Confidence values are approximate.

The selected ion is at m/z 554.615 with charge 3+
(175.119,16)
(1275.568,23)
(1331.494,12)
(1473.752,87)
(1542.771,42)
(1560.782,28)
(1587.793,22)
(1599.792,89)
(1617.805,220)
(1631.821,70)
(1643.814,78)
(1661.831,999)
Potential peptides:
- TSPQWLGPQIEVIR, carrying a calcium ion in place of two protons (+37.947 Da) at an undetermined site [0.40]
Neutral mass: 1660.823 Da
What each peak is: precursor (1661.831); y12 (1473.752); y13-H2O (1542.771); y13 (1560.782); b11 (1275.568); y1 (175.119)

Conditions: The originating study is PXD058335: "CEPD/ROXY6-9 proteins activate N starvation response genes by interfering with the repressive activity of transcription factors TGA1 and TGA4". In terms of species, the sample is from Arabidopsis thaliana. Sample conditions: strain: Col-0; material: root; treatment: biotin 150 µM, 1 h; extract: streptavidin pull-down of biotinylated proteins. Digested with trypsin. Spectrometer: Q Exactive HF. Multiply charged fragments may be listed at their singly charged m/z, since the data were charge-deconvoluted.